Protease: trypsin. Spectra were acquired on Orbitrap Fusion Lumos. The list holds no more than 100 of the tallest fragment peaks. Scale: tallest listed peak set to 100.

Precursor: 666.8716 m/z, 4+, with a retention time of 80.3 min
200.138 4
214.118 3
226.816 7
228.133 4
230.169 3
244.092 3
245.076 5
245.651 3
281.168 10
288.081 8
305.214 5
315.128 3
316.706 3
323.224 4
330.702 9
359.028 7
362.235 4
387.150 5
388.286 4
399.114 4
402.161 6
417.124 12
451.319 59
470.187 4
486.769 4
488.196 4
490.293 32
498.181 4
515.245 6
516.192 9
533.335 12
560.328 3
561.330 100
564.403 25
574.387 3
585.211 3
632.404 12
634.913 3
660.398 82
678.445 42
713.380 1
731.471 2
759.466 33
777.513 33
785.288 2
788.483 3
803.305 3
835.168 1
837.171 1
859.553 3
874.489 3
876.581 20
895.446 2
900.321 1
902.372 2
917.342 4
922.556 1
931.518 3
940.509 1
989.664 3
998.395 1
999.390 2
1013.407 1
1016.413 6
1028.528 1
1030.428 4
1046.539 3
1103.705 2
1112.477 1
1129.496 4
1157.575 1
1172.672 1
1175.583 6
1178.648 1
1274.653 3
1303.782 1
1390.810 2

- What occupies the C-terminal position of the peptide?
  K = lysine.

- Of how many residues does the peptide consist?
  Residue count: 20.

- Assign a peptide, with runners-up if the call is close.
  [TMTpro]-GQAVVN[Deamidated]GDEVSAENIVVNLK[TMTpro]
Chance of being right: 99%
Lower-ranked matches: none

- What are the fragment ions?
  b3	561.330
b4	660.398
y1	451.319
y3	678.445
b5	759.466
y4	777.513
b2	490.293
y2	564.403
y5	876.581
a4	632.404
N[Deamidated]GDE internal	417.124
a3	533.335
N[Deamidated]GD internal	288.081
b9	1175.583
SAEN internal	402.161
VN[Deamidated]GD internal	387.150
intact tag	305.214
DE internal	245.076
NI-CO internal	200.138
NI internal	228.133
b1	362.235
AEN internal	315.128
VN internal	214.118
b8	1046.539
b6	874.489
EN internal	244.092
b7	931.518
y6	989.664
b10	1274.653
y5-NH3	859.553
y7	1103.705
a5	731.471
y10	1390.810
b9-H2O	1157.575
y9	1303.782
b8-H2O	1028.528

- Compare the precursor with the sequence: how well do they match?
  Expected m/z 666.8730; deviation -2.0 ppm.

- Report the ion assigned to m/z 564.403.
  Peak at m/z 564.403, assigned y2: the last 2 residues (LK), charge 1+.

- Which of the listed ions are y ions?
  y1, y2, y3, y4, y5, y6, y7, y9 and y10.